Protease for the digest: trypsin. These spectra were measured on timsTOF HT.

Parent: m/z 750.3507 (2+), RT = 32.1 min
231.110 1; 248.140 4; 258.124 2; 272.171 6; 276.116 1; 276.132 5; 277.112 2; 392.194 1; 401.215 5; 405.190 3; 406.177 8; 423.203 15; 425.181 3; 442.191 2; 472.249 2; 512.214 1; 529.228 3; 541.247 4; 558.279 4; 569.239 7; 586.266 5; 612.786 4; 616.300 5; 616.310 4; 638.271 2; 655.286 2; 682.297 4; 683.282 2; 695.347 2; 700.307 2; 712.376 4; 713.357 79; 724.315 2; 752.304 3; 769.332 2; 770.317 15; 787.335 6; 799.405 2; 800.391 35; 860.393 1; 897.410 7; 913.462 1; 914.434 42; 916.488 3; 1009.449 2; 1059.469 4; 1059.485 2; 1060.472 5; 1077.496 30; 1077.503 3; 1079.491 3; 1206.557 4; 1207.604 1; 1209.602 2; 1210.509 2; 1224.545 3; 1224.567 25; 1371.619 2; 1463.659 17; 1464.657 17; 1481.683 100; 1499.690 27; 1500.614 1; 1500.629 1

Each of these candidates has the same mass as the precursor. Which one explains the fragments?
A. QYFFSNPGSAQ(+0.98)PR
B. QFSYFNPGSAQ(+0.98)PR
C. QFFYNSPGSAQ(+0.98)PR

The peptide is QFFYNSPGSAQ(+0.98)PR (C).

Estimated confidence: firm, 99%
Fragment matches: 713.357 = y7, 914.434 = y9, 800.391 = y8, 1077.496 = y10, 1499.690 = precursor, 1224.567 = y11, 770.317 = b6-NH3, 423.203 = b3, 406.177 = b3-NH3, 569.239 = b4-NH3, 897.410 = y9-NH3, 272.171 = y2, 787.335 = b6, 586.266 = b4, 1060.472 = y10-NH3, 616.300 = y6, 401.215 = y3, 276.132 = b2, 682.297 = b5-H2O, 612.786 = y11^2, 248.140 = a2, 1206.557 = y11-H2O, 405.190 = b3-H2O, 425.181 = FYN internal, 472.249 = y4, 700.307 = b5, 683.282 = b5-NH3, 769.332 = b6-H2O, 1371.619 = y12, 1059.485 = y10-H2O, 695.347 = y7-H2O, 258.124 = b2-H2O, 1210.509 = b11-H2O, 442.191 = PGSAQ(+0.98) internal, 512.214 = FYNS internal